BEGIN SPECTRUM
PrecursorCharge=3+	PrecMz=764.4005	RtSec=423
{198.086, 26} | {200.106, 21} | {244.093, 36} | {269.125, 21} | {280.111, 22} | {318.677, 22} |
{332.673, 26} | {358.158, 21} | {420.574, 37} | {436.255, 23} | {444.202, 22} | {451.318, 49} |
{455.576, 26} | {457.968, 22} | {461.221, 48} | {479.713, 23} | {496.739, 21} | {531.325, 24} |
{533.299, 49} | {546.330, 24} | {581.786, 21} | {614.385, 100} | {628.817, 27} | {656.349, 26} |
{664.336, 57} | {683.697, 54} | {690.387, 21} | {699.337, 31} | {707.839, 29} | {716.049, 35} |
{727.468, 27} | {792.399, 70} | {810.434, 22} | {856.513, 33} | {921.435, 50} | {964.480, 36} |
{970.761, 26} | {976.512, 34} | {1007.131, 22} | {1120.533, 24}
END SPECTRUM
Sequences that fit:
  (tmtpro)-NNMQEAQSIDEIYK(tmtpro)	confident
Modifications: a TMTpro tag on the N-terminus and a TMTpro tag on K14
Molecular formula: C86[13C]14H161N21[15N]4O33S
Theoretical neutral mass: 2290.1760 Da
Precursor error: +1.6 ppm
Matched intensity: 37%
Protein: COP9 signalosome complex subunit 5 (COPS5, Q92905)
Protein's organism: Homo sapiens
Termini: one end was not made by the enzyme
Residues whose order the peaks leave open: N1-N2, A6-Q7, S8-D10
Peak labels: 358.16: int(IDE); 451.32: y1; 533.30: b2; 614.39: y2; 664.34: b3; 727.47: y3; 792.40: b4; 856.51: y4; 921.44: b5; 1120.53: b7

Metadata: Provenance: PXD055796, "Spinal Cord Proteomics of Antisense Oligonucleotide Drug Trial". The sample originates from Homo sapiens. Conditions of this sample: run type: fraction series; material: spinal cord tissue; extract: high-pH reversed-phase peptide fraction; fraction: 57. Digestion protease: trypsin. Which instrument and fragmentation? Orbitrap Astral and HCD.